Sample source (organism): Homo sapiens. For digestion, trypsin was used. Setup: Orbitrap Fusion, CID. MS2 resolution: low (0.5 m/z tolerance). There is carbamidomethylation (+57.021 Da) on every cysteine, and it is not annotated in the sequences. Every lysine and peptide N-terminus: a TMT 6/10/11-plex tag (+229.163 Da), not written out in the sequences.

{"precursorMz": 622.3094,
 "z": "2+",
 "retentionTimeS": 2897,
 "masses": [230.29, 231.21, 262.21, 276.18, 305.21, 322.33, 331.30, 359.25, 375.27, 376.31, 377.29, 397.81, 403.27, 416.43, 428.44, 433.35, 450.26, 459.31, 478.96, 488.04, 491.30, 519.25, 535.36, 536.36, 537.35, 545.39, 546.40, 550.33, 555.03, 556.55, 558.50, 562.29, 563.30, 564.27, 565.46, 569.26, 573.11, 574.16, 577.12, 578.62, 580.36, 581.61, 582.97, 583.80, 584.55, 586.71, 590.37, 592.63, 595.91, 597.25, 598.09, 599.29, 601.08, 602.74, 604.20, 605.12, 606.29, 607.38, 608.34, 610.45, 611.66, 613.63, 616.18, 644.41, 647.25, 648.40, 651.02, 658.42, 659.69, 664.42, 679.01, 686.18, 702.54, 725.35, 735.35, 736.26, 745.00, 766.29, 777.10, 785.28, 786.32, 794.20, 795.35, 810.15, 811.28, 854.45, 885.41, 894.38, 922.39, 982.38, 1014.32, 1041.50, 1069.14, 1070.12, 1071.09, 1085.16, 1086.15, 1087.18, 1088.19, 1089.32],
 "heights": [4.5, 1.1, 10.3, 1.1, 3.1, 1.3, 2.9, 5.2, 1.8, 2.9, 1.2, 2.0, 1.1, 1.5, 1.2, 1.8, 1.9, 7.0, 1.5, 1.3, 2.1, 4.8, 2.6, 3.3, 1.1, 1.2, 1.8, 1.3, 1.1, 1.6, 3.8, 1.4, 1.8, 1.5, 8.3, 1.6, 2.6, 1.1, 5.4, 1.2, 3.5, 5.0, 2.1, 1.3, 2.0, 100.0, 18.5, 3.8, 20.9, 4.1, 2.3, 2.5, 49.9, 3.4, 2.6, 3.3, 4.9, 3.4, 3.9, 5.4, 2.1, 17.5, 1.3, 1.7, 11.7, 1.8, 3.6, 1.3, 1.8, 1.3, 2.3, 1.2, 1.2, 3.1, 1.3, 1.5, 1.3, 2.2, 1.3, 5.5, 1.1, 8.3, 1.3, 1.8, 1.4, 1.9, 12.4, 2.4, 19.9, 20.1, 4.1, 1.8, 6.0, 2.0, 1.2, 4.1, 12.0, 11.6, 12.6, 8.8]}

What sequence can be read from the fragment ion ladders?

The precursor has m/z 622.3094 and charge 2+, which gives a neutral mass of 1242.604 Da.

y series, read from the C-terminus, starting from water plus a proton (19.018):
y? 597.25: +578.23 = an unassigned stretch
y? 725.35: +128.10 = Q
y? 885.41: +160.06 = C(+57.02)
From: last y ion; to: whole peptide (MH+); difference: 358.20 = E with the terminal +229.16

Starting from a proton (1.007), the b series reads from the N-terminus:
b1 359.25: +358.24 = E with the terminal +229.16
b2 519.25: +160.00 = C(+57.02)
b3 647.25: +128.00 = Q
b4 794.20: +146.95 = F
b5 922.39: +128.19 = Q
MH+ - H2O - last b ion: 303.21 = tentatively F + R, or M(+15.99) + R, order unknown

The steps fix ECQFQ[303.21], where a mass stands for residues that they leave open.

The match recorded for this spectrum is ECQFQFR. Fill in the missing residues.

Gap 303.21 -> FR (303.170)
Calculated mass 1242.602 Da; observed 1242.604 Da.

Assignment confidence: 0.99
Fragment assignments: 305.21 (y2-NH3), 331.30 (a1), 359.25 (b1), 491.30 (a2), 519.25 (b2), 597.25 (y4), 647.25 (b3), 648.40 (b3 iso1), 725.35 (y5), 766.29 (a4), 794.20 (b4), 795.35 (b4 iso1), 885.41 (y6), 894.38 (a5), 922.39 (b5)